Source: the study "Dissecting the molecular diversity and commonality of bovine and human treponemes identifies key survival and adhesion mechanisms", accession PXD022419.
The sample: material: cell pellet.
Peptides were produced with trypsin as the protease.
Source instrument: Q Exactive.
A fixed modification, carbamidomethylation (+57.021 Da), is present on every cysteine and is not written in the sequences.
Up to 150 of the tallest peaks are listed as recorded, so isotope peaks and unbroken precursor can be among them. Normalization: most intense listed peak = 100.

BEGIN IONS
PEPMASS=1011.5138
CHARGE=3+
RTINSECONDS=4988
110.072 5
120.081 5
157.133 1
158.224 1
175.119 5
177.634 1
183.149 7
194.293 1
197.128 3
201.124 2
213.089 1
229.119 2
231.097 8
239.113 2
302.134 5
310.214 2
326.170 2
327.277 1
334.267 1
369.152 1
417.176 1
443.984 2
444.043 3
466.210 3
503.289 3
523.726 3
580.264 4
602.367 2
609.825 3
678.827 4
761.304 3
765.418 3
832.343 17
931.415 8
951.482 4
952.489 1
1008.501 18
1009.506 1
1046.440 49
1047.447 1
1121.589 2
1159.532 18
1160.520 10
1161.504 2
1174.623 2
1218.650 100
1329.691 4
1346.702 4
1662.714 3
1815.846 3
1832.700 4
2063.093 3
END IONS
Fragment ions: 175.119 y1, 503.289 y4, 602.367 y5, 765.418 y6, 951.482 y8, 1008.501 y9, 1121.589 y10, 1218.650 y11, 609.825 y11^2+, 1346.702 y12, 239.113 b2, 761.304 b6, 832.343 b7, 931.415 b8, 466.210 b8^2+, 1046.440 b9, 523.726 b9^2+, 1159.532 b10, 580.264 b10^2+, 1329.691 y12-NH3, 201.124 int DI-CO, 229.119 int DI, 231.097 int TE, 302.134 int TEA, 110.072 H immonium, 952.489 y8 isotope, 1009.506 y9 isotope, 1047.447 b9 isotope
Call: HTEYTEAVDIITEALQPLGGEYVNTIR (0.99)
Modified residues: none
Mass error: +1.9 ppm
Share of listed intensity explained: 81%
Neutral mass: 3031.520 Da
Order taken from the database: H1-T2, E3-E6, I11-L15, G20-E21, N24-I26